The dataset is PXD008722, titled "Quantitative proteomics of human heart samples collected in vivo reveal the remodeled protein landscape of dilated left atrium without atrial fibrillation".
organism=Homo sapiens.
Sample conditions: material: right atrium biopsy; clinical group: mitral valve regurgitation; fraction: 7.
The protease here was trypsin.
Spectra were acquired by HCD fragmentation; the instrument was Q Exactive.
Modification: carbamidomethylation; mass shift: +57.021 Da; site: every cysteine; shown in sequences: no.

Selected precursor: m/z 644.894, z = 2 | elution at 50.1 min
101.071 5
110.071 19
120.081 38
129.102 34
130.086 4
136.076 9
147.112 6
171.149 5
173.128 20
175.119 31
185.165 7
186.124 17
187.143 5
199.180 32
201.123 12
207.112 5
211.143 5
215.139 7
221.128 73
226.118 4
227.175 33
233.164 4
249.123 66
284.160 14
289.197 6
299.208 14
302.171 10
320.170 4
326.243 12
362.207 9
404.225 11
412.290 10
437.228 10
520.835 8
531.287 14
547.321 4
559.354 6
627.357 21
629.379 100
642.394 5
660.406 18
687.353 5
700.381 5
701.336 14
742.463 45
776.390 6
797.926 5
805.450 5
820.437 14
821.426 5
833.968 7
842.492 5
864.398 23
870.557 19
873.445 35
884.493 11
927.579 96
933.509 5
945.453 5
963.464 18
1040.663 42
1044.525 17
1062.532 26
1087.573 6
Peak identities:
mz,ion
175.119,y1
629.379,y5
742.463,y6
927.579,y8
1040.663,y9
520.835,y9^2+
249.123,b2
362.207,b3
547.321,b5
660.406,b6
642.394,b6-H2O
221.128,a2
186.124,internal GK
211.143,internal IP
299.208,internal IGK
412.290,internal IGKI
120.081,Imm-F
Sequence: TFIGKIPIMLR
Chance of being right: 99%
Mods: none; Chemical formula: C61H105N15O13S; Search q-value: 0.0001; Protein's organism: Homo sapiens; Order not shown by the fragments: T1-F2, G4-K5, P7-L10